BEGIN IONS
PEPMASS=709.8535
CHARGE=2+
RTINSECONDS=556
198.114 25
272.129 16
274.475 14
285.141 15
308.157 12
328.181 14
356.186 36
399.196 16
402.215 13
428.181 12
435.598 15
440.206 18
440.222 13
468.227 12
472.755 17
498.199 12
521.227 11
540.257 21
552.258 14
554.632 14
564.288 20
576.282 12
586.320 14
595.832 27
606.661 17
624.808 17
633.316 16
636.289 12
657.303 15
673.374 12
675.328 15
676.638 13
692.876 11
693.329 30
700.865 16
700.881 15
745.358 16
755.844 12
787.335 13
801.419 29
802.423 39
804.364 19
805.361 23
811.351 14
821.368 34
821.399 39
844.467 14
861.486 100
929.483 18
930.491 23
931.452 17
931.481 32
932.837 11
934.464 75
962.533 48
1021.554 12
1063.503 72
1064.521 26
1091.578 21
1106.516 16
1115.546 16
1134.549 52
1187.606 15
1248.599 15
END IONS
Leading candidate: (cam)-INAELQEFQNR (90%)
Calculated mass: 1417.6950 Da
Precursor mass error: -1.8 ppm
Intensity explained: 25%
Cleavages seen: 7 of 10
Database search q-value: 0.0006
From protein: Dynein axonemal heavy chain 8 (Dnah8, Q91XQ0)
Protein positions: 1549-1559
Species: Mus musculus
Ion assignments:
y4: 564.288
y10^2+: 624.808
y5-18: 675.328
y5: 693.329
y6-17: 804.364
y6: 821.399
y7: 934.464
y8: 1063.503
y9: 1134.549
y10: 1248.599

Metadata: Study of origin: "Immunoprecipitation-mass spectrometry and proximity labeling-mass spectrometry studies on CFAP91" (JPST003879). The material is from Mus musculus. The study asks which proteins interact with or lie close to the radial spoke 3 protein CFAP91 in mouse testis and sperm. Testis lysates from wild-type mice and from Cfap91 knockout mice rescued with a CFAP91-BioID2-3xFLAG transgene were immunoprecipitated with anti-FLAG. Sperm from the same genotypes were biotin-labelled and streptavidin pull-downs were analysed by LC-MS/MS. Sample details: method: nanoLC-MS/MS, timsTOF Pro. Enzyme: trypsin.